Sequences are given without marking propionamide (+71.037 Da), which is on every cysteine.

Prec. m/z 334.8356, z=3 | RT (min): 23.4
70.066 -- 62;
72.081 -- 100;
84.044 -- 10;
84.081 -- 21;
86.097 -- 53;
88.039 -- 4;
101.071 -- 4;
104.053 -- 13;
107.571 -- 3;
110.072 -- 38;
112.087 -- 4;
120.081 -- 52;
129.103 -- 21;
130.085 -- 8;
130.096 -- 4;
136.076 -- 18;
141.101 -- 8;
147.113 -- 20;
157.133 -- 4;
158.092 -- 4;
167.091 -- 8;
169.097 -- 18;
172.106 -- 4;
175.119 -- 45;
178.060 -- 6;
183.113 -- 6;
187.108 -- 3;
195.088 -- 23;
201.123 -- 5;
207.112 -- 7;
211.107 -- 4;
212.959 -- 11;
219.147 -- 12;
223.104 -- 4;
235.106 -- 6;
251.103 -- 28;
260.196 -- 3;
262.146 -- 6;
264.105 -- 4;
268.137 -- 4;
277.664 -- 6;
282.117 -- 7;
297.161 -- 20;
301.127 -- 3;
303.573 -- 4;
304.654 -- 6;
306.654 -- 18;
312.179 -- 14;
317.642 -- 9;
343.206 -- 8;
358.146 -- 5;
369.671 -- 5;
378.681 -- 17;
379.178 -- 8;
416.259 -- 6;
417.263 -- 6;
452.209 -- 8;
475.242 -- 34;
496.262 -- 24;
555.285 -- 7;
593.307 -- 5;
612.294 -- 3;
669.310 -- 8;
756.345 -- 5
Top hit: VFSGHYHR
Probability: 0.99
From protein: Serine/threonine-protein phosphatase CPPED1 (CPPED1, Q58DC0); Neutral mass: 1001.485 Da
Peak assignments: {"Imm-V": 72.081, "Imm-F": 120.081, "y1": 175.119, "Imm-H": 110.072, "y3": 475.242, "int. GH": 195.088, "Imm-Y": 136.076, "y4++": 306.654, "y6++": 378.681, "y2": 312.179, "a2": 219.147, "int. GH-CO": 167.091, "y7++": 452.209, "int. FS-CO": 207.112, "int. FS": 235.106, "y6": 756.345, "y6-H2O++": 369.671, "y1-NH3": 158.092, "Imm-R-NH3": 112.087, "int. HY": 301.127, "y4": 612.294}

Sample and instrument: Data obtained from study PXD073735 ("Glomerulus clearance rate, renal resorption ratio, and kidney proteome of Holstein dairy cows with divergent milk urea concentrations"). The sample under study is from Bos taurus. Experimental condition: strain: German Holstein; material: kidney cortex and medulla; medium: total mixed ration, 15% crude protein. Protein digestion was performed with trypsin. The spectra were recorded on Q Exactive HF.